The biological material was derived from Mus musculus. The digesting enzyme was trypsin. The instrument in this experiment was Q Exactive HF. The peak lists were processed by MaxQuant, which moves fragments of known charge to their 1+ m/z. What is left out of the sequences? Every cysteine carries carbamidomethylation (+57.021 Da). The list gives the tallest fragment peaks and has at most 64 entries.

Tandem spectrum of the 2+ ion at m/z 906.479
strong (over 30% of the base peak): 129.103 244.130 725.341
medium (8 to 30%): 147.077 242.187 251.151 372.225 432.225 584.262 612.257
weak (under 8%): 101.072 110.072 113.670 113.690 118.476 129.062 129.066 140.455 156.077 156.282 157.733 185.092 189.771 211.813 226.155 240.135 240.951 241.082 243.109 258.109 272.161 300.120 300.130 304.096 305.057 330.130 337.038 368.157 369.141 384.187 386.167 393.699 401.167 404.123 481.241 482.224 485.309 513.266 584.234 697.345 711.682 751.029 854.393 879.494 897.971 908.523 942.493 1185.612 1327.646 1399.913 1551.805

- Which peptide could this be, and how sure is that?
  QEQLKEDQQTVLKPQ (prob. 0.99)

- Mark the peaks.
  a1 101.072 | y1-H2O 129.066 | y1 147.077 | internal-KP 226.155 | b2-NH3 241.082 | internal-LK 242.187 | y2 244.130 | b2 258.109 | b3-H2O 368.157 | b3-NH3 369.141 | y3 372.225 | b3 386.167 | b4-H2O 481.241 | b4-NH3 482.224 | y4 485.309 | b7-NH3 854.393 | precursor-NH3²⁺ 897.971 | y10 1185.612 | b11 1327.646 | b13-NH3 1551.805

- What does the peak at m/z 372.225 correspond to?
  The signal at m/z 372.225 corresponds to y3, namely the last 3 residues (KPQ), charge 1+.

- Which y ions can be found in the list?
  y1, y2, y3, y4 and y10.

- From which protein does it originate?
  Nucleolar protein 10 (Nol10, Q5RJG1), residues 576 to 590.

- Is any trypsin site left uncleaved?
  1 left uncut: after K5.